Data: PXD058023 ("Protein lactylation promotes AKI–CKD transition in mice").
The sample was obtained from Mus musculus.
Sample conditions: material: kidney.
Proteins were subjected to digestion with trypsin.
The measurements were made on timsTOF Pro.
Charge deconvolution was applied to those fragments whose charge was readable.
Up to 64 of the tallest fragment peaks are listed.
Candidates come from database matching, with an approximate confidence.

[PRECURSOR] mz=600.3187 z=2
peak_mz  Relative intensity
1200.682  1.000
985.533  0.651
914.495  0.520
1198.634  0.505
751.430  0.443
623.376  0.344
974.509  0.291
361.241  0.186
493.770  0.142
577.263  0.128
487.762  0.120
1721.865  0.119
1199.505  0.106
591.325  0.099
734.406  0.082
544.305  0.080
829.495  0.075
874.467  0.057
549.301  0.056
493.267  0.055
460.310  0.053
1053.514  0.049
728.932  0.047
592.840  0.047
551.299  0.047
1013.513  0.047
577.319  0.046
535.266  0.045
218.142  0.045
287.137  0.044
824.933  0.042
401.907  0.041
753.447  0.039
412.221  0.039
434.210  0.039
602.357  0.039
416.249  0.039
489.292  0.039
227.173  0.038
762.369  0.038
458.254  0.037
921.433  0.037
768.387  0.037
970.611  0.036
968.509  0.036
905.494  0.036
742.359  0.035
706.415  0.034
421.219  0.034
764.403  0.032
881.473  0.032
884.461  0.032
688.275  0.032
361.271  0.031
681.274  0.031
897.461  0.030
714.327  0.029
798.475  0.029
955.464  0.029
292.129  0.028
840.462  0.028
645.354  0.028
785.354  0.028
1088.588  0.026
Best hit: DVAYQYVK[hydroxyisobutyryl]K
Estimated confidence: moderate
Alternatives: DVAYQYVKK[hydroxyisobutyryl] (very weak)
Same sequence; the site is what is uncertain.
Protein match: Single-stranded DNA-binding protein, mitochondrial (Ssbp1, Q9CYR0)
Residues: 96-104
Organism: Mus musculus
Peaks accounted for for the leading candidate:
* 361.241 = y2+
* 460.310 = y3+
* 623.376 = y4+
* 751.430 = y5+
* 914.495 = y6+
* 985.533 = y7+
* 493.267 = y7++
* 577.263 = b5+
* 1053.514 = b8+
* 734.406 = y5-NH3+
* 897.461 = y6-NH3+
* 968.509 = y7-NH3+